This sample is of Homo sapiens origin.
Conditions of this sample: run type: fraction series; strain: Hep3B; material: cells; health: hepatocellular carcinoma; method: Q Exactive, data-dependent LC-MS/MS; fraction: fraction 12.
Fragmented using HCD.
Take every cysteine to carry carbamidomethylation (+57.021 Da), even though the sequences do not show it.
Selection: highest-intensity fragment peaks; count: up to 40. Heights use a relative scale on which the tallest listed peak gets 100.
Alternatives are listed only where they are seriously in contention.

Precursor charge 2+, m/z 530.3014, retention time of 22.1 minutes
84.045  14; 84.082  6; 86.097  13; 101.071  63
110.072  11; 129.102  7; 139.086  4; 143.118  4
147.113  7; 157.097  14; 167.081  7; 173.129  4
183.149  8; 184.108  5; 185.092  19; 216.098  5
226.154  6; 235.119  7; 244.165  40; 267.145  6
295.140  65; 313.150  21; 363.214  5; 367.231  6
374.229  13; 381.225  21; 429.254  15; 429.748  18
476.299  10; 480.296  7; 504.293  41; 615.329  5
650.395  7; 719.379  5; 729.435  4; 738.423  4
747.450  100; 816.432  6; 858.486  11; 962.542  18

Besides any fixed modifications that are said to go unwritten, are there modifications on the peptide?
No modification to report.

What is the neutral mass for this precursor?
Multiplying (m/z − 1.00728) by 2 gives a neutral mass of 1058.588 Da.

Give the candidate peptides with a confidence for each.
PSQPGLVHPK
Reliability: confident, 99%
Runners-up: none in contention

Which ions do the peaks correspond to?
84.045,immonium Q-NH3
84.082,immonium K-NH3
86.097,immonium L/I
101.071,immonium Q
110.072,immonium H
129.102,y1-H2O+
147.113,y1+
157.097,a2+
167.081,b2-H2O+
185.092,b2+
216.098,int SQ
226.154,y2-H2O+
235.119,int HP
244.165,y2+
295.140,b3-H2O+
313.150,b3+
363.214,y3-H2O+
367.231,int PGLV
374.229,y7++
381.225,y3+
429.748,y8-NH3++
480.296,y4+
504.293,int PGLVH
650.395,y6+
747.450,y7+
816.432,b8+
858.486,y8-NH3+
962.542,y9+